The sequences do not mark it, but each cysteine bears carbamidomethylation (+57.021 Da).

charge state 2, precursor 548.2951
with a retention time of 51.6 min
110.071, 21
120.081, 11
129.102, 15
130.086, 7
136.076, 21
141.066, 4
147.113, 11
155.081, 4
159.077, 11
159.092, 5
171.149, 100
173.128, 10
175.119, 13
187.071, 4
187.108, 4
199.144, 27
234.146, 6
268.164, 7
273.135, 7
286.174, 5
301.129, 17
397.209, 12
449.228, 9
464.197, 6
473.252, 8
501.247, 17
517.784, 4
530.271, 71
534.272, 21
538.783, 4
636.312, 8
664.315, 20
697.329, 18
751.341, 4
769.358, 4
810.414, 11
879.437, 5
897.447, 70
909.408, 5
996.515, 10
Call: VVSLYHYSK (0.99)
Calculated mass: 1094.5760 Da; Error: -0.4 ppm; Explained intensity: 69%; Bonds covered: 8 of 8; Protein: Sulfotransferase 2B1 (SULT2B1, O00204); Position in protein: 153-161; Cleavage: one end was not made by the enzyme
Annotation: 171.149 [a2], 897.447 [y7], 199.144 [b2], 110.071 [Imm-H], 136.076 [Imm-Y], 534.272 [y4], 697.329 [y5], 501.247 [int(SLYH)], 301.129 [int(YH)], 129.102 [y1-H2O], 397.209 [y3], 810.414 [y6], 147.113 [y1], 996.515 [y8], 449.228 [y7(2+)], 273.135 [int(YH-CO)], 130.086 [y1-NH3], 268.164 [b3-H2O], 464.197 [int(YHY)], 234.146 [y2], 286.174 [b3], 879.437 [y7-H2O], 187.108 [int(VS)]

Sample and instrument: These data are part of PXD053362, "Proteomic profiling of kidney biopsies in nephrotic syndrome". Organism(s): Homo sapiens. Conditions of this sample: material: laser-microdissected kidney biopsy tissue (FFPE); clinical group: idiopathic nephrotic syndrome. The protease used was trypsin. Fragmentation by HCD; spectra measured on Orbitrap Exploris 480.